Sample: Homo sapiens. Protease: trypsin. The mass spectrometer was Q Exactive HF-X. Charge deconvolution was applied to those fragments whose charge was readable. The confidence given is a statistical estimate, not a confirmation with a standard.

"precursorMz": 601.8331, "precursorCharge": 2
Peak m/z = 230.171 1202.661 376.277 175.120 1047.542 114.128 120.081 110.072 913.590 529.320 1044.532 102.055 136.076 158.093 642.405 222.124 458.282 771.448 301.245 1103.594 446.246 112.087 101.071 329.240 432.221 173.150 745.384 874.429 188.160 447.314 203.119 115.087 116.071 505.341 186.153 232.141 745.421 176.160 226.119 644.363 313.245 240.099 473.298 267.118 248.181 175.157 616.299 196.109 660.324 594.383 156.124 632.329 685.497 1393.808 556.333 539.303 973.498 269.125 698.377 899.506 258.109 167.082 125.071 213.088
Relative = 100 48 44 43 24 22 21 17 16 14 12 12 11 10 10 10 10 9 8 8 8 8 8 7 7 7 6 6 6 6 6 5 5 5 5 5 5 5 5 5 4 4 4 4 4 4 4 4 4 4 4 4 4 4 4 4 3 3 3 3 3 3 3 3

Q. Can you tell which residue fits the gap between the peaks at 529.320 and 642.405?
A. gap=113.085; residue=leucine or isoleucine (L/I); residue mass=113.084

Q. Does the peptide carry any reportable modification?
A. Yes, as follows: a TMT 6/10/11-plex tag on the N-terminus.

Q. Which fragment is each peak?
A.
m/z 175.120: y(1)
m/z 432.221: y(3)
m/z 745.384: y(6)
m/z 874.429: y(7)
m/z 329.240: b(1)
m/z 458.282: b(2)
m/z 529.320: b(3)
m/z 642.405: b(4)
m/z 771.448: b(5)
m/z 899.506: b(6)
m/z 158.093: y(1)-NH3
m/z 301.245: a(1)
m/z 1202.661: precursor
m/z 101.071: immonium Q
m/z 102.055: immonium E
m/z 112.087: immonium R-NH3
m/z 230.171: whole tag

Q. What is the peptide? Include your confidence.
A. [TMT6plex]-VEALEQER
ID confidence: almost certain, 99%
Close rivals: none in contention

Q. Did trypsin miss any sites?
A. Missed sites: 0.

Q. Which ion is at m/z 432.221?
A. The ion observed at m/z 432.221 is y(3). It represents the last 3 residues (QER), charge 1+.

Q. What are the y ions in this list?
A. y1, y3, y6 and y7.